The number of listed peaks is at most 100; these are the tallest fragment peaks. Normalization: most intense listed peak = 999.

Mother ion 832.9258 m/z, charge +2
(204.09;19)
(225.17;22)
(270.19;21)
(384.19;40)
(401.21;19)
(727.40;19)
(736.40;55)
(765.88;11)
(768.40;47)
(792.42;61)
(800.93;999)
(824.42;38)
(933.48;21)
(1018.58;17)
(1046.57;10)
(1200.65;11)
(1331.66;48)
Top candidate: RLPYTASSGLM[Oxidation]APRE - high
Calculated mass: 1663.8352 Da
Precursor error: +1.1 ppm
Share of listed intensity explained: 82%
Bonds covered: 4 of 14
Protein match: V-type proton ATPase subunit S1 (Atp6ap1, Q9R1Q9)
Protein positions: 174-188
Protein's organism: Mus musculus
Residues whose order the peaks leave open: R1-L2, P3-G9, M11-A12, P13-E15
Peak identities:
- 270.19: b2+
- 384.19: y3-NH3+
- 401.21: y3+
- 800.93: parent-CH4SO++
- 824.42: parent-NH3++
- 933.48: b9+
- 1046.57: b10+
- 1331.66: y13-CH4SO+

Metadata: No protease was used to prepare these peptides. The measurements were made on Q Exactive.